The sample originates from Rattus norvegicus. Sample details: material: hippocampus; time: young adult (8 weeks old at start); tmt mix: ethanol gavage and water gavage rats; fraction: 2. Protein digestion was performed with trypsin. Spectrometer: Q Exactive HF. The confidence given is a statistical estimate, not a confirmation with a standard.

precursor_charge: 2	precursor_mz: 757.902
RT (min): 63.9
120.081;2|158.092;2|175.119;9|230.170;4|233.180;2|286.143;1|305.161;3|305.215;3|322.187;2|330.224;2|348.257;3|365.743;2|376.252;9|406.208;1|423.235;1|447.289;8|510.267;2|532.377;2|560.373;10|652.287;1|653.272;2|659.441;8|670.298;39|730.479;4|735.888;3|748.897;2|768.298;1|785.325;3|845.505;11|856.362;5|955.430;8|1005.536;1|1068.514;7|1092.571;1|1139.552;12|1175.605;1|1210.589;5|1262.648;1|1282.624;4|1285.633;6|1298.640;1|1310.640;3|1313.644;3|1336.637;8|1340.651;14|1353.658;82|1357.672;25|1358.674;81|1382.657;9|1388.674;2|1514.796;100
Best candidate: [TMTpro]-AAIVADC[Carbamidomethyl]STFR
Certainty: high, 99%
Modified residues: a TMTpro tag on the N-terminus and carbamidomethylation on C7; Monoisotopic mass: 1513.7884 Da; Explained intensity: 50%; Bond coverage: 10 of 10; Stretches of unproven order: none
Annotation:
- 175.119: y1
- 322.187: y2
- 423.235: y3
- 510.267: y4
- 670.298: y5
- 785.325: y6
- 856.362: y7
- 955.430: y8
- 1068.514: y9
- 1139.552: y10
- 376.252: b1
- 447.289: b2
- 560.373: b3
- 659.441: b4
- 730.479: b5
- 845.505: b6
- 1005.536: b7
- 1092.571: b8
- 158.092: y1-NH3
- 305.161: y2-NH3
- 406.208: y3-NH3
- 652.287: y5-H2O
- 653.272: y5-NH3
- 768.298: y6-NH3
- 1175.605: b9-H2O
- 348.257: a1
- 532.377: a3
- 748.897: p-H2O^2
- 1514.796: p
- 120.081: immonium F
- 305.215: tag ion